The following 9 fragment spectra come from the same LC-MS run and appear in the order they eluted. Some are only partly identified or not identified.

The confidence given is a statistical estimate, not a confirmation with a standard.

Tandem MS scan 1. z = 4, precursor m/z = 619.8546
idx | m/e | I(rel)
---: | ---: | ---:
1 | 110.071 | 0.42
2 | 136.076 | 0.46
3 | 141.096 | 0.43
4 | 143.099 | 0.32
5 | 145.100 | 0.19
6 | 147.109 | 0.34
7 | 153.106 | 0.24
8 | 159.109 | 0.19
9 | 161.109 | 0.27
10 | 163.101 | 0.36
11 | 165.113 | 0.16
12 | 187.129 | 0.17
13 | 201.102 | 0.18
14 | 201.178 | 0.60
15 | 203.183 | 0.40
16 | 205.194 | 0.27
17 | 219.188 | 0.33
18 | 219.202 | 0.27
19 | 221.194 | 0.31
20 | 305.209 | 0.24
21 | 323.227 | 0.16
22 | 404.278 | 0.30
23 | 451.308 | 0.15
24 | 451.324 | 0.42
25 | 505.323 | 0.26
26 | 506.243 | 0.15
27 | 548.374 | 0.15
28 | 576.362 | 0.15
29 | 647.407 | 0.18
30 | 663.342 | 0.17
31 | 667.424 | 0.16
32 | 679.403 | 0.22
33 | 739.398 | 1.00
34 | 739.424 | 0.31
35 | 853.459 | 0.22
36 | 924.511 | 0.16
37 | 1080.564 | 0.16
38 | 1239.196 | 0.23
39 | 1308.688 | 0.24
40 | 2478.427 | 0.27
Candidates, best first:
1) (itraq8)-RYN(deam)NVQLDGK(itraq8)PMK(itraq8) (highly likely)
Mods: an iTRAQ 8-plex tag on the N-terminus, deamidation on N3, an iTRAQ 8-plex tag on K10 and an iTRAQ 8-plex tag on K13; Calculated mass: 2475.4036 Da; Share of listed intensity explained: 28%
Ions assigned: 136.076 is Y immonium; 305.209 is tag ion; 451.324 is y1; 576.362 is y5-NH3(2+); 679.403 is y3; 739.398 is b3; 853.459 is b4; 1080.564 is b6; 1308.688 is b8

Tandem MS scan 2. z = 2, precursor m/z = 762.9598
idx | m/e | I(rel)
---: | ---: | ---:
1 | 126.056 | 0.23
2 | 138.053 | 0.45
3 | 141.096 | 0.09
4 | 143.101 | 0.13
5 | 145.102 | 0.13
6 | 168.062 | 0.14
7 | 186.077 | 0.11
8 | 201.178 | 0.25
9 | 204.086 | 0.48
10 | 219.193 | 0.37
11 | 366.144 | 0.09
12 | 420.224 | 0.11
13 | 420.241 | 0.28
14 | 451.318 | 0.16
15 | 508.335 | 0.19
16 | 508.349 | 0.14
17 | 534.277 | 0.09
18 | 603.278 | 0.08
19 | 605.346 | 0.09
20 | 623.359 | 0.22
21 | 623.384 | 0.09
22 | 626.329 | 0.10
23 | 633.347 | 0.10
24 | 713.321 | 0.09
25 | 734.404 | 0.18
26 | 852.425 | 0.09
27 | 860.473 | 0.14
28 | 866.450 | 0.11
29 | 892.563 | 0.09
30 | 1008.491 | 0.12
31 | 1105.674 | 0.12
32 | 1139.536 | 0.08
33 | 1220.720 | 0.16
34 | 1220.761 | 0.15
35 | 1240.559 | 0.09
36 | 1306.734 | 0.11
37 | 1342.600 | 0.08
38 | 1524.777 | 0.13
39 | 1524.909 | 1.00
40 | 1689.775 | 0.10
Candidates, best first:
1) (itraq8)-N(deam)NVLNLTK(itraq8) (almost certain)
Mods: an iTRAQ 8-plex tag on the N-terminus, deamidation on N1 and an iTRAQ 8-plex tag on K8; Calculated mass: 1523.9133 Da; Share of listed intensity explained: 30%
Ions assigned: 420.241 is b1; 451.318 is y1; 534.277 is b2; 605.346 is a3; 633.347 is b3; 860.473 is b5; 892.563 is y5; 1105.674 is y7; 1524.909 is p

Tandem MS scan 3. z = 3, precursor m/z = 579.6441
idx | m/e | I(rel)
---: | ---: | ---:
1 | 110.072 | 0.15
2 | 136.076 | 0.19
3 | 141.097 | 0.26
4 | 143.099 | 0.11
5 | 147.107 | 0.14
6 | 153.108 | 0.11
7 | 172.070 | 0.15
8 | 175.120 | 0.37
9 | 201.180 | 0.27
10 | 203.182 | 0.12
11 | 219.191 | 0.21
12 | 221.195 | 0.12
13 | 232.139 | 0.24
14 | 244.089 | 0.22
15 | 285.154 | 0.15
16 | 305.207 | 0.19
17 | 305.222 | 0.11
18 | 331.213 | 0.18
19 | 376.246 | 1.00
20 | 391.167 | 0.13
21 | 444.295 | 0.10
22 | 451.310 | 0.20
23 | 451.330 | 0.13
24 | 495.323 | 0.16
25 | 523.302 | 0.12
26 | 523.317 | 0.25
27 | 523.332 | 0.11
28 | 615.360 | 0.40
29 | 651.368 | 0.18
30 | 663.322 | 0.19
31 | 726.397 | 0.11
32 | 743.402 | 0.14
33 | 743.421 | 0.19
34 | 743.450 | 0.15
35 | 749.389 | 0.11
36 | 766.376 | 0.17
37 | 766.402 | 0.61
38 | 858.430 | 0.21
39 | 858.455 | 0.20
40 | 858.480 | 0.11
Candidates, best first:
1) (itraq8)-AFQDLN(deam)QGNIVGR (highly likely)
Mods: an iTRAQ 8-plex tag on the N-terminus and deamidation on N6; Calculated mass: 1735.9160 Da; Share of listed intensity explained: 50%
Ions assigned: 175.120 is y1; 232.139 is y2; 331.213 is y3; 376.246 is b1; 444.295 is y4; 495.323 is a2; 523.317 is b2; 615.360 is y6; 651.368 is b3; 726.397 is y7-NH3; 743.421 is y7; 749.389 is b4-NH3; 766.402 is b4; 858.455 is y8

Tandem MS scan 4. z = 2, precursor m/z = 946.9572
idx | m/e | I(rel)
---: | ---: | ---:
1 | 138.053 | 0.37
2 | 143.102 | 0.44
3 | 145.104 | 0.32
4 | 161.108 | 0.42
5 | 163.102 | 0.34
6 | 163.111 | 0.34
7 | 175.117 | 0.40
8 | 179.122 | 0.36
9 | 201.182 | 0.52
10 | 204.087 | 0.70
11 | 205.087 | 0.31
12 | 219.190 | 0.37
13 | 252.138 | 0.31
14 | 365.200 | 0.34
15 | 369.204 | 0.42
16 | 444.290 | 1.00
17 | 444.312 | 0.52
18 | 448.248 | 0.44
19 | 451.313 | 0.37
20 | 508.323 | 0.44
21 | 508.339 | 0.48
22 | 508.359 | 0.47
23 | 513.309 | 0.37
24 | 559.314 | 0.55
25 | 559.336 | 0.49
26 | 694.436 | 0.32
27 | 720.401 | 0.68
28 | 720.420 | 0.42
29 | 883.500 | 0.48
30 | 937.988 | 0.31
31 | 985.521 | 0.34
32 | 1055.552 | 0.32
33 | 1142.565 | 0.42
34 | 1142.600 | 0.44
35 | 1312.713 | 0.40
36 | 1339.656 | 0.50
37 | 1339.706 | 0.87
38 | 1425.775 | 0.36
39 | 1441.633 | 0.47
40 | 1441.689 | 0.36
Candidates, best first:
1) (itraq8)-FGSGAYNSMDN(deam)GVLR (more likely than not)
Ions assigned: 175.117 is y1; 444.290 is y4; 559.314 is y5; 1441.633 is y14

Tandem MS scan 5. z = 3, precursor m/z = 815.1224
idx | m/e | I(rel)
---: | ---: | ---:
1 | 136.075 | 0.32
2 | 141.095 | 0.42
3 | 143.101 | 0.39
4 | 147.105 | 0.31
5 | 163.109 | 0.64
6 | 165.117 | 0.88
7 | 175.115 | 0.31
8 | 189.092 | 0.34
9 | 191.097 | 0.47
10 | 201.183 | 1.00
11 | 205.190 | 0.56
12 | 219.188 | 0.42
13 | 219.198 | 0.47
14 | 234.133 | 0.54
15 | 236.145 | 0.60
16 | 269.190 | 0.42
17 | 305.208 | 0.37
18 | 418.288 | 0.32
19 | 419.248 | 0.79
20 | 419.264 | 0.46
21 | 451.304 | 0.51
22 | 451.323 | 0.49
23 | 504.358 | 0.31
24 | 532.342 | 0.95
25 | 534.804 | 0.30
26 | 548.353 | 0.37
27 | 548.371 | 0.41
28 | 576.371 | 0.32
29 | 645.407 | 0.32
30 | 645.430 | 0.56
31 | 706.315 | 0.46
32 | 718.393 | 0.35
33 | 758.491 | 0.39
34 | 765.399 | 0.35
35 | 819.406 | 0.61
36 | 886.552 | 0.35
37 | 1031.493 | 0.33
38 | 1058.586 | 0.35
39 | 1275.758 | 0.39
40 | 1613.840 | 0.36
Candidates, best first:
1) (itraq8)-TDK(itraq8)N(deam)GYFFLEAPK(itraq8) (about even)
Ions assigned: 136.075 is Y immonium; 451.323 is y1; 534.804 is b4(2+); 548.371 is y2; 718.393 is b7(2+)

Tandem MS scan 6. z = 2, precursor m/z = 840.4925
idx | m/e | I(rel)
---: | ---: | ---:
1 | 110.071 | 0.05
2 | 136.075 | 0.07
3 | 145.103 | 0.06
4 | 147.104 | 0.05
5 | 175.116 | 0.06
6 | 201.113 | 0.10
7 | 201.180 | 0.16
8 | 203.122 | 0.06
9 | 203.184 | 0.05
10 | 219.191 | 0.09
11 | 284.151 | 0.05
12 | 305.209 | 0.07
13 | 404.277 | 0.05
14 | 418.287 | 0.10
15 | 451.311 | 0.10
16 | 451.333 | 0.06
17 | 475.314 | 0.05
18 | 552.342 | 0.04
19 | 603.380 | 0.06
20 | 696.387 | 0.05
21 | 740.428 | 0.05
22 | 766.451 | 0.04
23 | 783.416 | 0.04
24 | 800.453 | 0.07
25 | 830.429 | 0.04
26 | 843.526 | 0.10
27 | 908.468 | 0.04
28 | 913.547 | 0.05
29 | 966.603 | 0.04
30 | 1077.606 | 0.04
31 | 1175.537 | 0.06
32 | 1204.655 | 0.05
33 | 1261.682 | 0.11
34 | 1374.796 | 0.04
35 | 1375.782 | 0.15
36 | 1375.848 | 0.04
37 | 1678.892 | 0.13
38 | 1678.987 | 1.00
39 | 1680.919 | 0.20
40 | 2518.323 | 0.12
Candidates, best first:
1) (itraq8)-LGQYIPISGGTLR picked at isotope +1 (highly likely)
Mods: an iTRAQ 8-plex tag on the N-terminus; Calculated mass: 1677.9721 Da; Share of listed intensity explained: 20%
Ions assigned: 136.075 is Y immonium; 175.116 is y1; 305.209 is tag ion; 418.287 is b1; 475.314 is b2; 603.380 is b3; 766.451 is b4; 783.416 is y8-NH3; 800.453 is y8; 913.547 is y9; 1204.655 is y11; 1261.682 is y12

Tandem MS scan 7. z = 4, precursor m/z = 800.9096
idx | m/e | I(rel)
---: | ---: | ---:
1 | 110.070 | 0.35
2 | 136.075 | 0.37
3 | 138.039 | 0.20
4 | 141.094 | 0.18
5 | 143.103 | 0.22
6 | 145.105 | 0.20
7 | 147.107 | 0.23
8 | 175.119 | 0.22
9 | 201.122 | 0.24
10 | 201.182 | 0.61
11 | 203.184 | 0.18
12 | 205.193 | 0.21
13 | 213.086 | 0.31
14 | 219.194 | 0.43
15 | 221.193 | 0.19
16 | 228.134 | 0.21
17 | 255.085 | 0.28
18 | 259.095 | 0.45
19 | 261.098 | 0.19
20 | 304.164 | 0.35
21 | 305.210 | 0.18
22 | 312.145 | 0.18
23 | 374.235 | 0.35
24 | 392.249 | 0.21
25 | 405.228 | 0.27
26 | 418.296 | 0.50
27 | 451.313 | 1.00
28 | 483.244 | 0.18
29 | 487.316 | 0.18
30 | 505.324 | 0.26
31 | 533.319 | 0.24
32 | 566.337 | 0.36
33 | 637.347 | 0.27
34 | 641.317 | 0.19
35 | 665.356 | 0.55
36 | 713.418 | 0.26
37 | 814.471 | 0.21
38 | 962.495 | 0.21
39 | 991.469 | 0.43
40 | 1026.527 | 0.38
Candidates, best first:
1) (itraq8)-SLC(cam)PN(deam)GGPGTTVANLDLTTPDTFDK(itraq8) (highly likely)
Mods: an iTRAQ 8-plex tag on the N-terminus, carbamidomethylation on C3, deamidation on N5 and an iTRAQ 8-plex tag on K25; Calculated mass: 3199.6168 Da; Share of listed intensity explained: 36%
Ions assigned: 305.210 is tag ion; 392.249 is b1; 451.313 is y1; 487.316 is b2-H2O; 505.324 is b2; 566.337 is y2; 637.347 is a3; 665.356 is b3; 713.418 is y3; 814.471 is y4; 991.469 is b7; 1026.527 is y6

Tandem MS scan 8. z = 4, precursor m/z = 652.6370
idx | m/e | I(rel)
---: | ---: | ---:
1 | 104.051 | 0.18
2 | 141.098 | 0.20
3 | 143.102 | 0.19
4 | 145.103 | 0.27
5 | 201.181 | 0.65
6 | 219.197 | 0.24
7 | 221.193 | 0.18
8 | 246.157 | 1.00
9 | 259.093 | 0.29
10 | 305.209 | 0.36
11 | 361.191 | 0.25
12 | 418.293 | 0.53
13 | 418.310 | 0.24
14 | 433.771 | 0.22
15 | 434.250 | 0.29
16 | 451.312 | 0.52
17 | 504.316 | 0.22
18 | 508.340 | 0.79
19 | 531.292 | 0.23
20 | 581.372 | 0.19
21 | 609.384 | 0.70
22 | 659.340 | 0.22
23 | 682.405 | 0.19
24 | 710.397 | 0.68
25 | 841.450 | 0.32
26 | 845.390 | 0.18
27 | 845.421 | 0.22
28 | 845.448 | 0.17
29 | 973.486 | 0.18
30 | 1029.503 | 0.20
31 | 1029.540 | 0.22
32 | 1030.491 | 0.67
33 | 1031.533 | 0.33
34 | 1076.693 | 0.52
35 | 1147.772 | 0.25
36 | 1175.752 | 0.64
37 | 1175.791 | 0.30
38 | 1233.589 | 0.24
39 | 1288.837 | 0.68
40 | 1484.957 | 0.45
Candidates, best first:
1) (itraq8)-EK(itraq8)PLVLLTFLADQGIN(deam)AR (highly likely)
Mods: an iTRAQ 8-plex tag on the N-terminus, an iTRAQ 8-plex tag on K2 and deamidation on N16; Calculated mass: 2606.5257 Da; Share of listed intensity explained: 32%
Ions assigned: 246.157 is y2; 305.209 is tag ion; 434.250 is b1; 531.292 is y5; 659.340 is y6; 845.421 is y8; 1076.693 is b4; 1175.752 is b5; 1288.837 is b6; 1484.957 is b8-H2O

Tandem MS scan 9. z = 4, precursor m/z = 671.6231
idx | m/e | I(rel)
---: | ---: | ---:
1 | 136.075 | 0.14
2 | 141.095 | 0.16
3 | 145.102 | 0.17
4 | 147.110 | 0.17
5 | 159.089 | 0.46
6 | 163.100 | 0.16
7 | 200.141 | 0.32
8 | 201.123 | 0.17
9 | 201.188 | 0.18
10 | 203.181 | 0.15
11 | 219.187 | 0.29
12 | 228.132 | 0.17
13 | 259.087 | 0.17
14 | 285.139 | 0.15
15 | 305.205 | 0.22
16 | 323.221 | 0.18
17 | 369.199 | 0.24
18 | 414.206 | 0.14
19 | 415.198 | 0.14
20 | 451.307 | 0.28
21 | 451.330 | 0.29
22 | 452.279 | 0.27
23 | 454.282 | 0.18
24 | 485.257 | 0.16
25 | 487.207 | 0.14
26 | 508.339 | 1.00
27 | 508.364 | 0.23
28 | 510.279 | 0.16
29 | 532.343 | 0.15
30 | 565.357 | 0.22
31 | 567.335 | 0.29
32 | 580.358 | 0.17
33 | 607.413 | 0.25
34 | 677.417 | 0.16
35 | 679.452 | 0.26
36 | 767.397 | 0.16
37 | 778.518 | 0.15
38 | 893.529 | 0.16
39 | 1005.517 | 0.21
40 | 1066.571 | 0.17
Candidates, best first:
1) NIWANDLAGSLSTLHALEGIVGK(itraq8) (more likely than not)
Ions assigned: 159.089 is W immonium; 200.141 is a2; 228.132 is b2; 414.206 is b3; 485.257 is b4; 508.339 is y2; 607.413 is y3; 893.529 is y15(2+)

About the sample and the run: Species sampled: Arachis hypogaea. Experimental condition: run type: fraction series; material: shell; extract: high-pH reversed-phase peptide fraction; itraq channels: mixed treatment conditions. Proteolysis was carried out with trypsin. Spectra from TripleTOF 5600.